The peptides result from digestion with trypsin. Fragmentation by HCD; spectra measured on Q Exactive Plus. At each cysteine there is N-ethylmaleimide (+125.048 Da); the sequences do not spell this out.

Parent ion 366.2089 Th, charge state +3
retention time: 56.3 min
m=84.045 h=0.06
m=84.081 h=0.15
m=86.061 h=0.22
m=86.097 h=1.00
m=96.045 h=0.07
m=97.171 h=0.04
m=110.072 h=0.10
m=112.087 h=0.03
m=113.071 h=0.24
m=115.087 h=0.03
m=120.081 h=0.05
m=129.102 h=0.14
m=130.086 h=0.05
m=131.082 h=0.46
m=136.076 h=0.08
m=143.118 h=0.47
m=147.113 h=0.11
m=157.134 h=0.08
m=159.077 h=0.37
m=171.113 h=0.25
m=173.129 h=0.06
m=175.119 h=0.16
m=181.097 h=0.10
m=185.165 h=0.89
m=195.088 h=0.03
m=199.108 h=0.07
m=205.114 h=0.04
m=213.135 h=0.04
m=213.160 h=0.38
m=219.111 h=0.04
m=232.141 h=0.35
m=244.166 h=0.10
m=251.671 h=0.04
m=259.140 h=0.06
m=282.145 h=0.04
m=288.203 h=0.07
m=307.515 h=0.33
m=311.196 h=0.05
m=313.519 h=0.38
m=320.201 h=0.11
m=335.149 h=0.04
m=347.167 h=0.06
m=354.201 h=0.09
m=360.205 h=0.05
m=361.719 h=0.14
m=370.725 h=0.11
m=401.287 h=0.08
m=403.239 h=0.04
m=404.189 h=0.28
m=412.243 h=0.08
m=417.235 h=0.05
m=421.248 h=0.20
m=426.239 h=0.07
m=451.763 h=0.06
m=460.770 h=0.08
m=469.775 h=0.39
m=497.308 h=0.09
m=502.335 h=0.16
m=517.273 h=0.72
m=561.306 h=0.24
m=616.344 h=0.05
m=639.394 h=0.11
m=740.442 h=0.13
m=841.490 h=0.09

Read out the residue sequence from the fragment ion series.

Precursor at m/z 366.2089 and 3+, hence neutral mass 1095.605 Da.

y series | from C-terminus | start H2O + H+ (19.018):
y1 175.119: +156.101 = R
y2 288.203: +113.084 = L/I
y3 401.287: +113.084 = L/I
y4 502.335: +101.048 = T
y5 639.394: +137.059 = H
y6 740.442: +101.048 = T
y7 841.490: +101.048 = T
MH+ exceeds the last y ion by 255.12, corresponding to residues not identified by this step

Sequence with mass gaps: (255.12 Da)TTHTLLR. Read L as L or I.

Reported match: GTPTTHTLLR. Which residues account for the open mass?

GTP weighs 255.122, for the gap of 255.12.
Its calculated mass is 1095.604 Da, and the precursor gives 1095.605.

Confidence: almost certain
Annotation: [(86.097, "imm(L/I)"), (110.072, "imm(H)"), (112.087, "imm(R-NH3)"), (131.082, "a2"), (159.077, "b2"), (175.119, "y1"), (251.671, "y4++"), (288.203, "y2"), (311.196, "y5-H2O++"), (313.519, "y8+++"), (320.201, "y5++"), (360.205, "parent-H2O+++"), (361.719, "y6-H2O++"), (370.725, "y6++"), (401.287, "y3"), (412.243, "y7-H2O++"), (421.248, "y7++"), (460.770, "y8-H2O++"), (469.775, "y8++"), (502.335, "y4"), (639.394, "y5"), (740.442, "y6"), (841.490, "y7")]